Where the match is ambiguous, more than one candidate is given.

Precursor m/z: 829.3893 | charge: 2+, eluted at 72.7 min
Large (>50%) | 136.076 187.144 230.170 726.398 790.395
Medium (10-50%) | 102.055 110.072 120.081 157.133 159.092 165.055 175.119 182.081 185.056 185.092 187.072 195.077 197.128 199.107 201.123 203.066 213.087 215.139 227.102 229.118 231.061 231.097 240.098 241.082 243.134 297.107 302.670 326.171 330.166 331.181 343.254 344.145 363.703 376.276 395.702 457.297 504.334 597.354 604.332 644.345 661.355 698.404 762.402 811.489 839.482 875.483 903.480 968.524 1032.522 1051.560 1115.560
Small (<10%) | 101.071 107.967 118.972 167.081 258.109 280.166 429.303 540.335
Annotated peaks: 182.081: y1+; 297.107: y2+; 343.254: b1+; 457.297: b2+; 604.332: b3+; 661.355: b4+; 790.395: b5+; 903.480: b6+; 1032.522: b7+; 540.335: b3-CH4SO+; 597.354: b4-CH4SO+; 726.398: b5-CH4SO+; 839.482: b6-CH4SO+; 968.524: b7-CH4SO+; 1115.560: b8-H2O+; 429.303: a2+; 762.402: a5+; 875.483: a6+; 330.166: int(TLD); 344.145: int(LDD); 102.055: imm E; 136.076: imm Y; 230.170: cleaved tag
Shortlist:
1) (tmt)-LNM(ox)GEIETLDDY (99%)
Mods: a TMT 6/10/11-plex tag on the N-terminus and oxidation on M3
Elemental formula: C68[13C]4H113N14[15N]O27S
Explained intensity: 49%
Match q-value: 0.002
Taxon: Mus musculus

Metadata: Organism: Mus musculus. Affinity purification of biotin-tagged PI3K p110δ from primary mouse CD4+ T cells, compared with control purifications from BirA-only mice, identifies the p110δ interactome. Purifications from unstimulated and TCR-stimulated cells were compared, and the interactome of naïve CD4+ T cells was compared with that of IL-2-expanded T cell blasts. Three independent experiments were TMT10plex-labelled and pooled. The sample: material: CD4+ T cell blasts; extract: streptavidin affinity purification; mixed: p110δ-AviTag vs control pull-down, unstimulated vs TCR-stimulated. enzyme=trypsin. Note that the data were acquired on Q Exactive Plus with HCD fragmentation.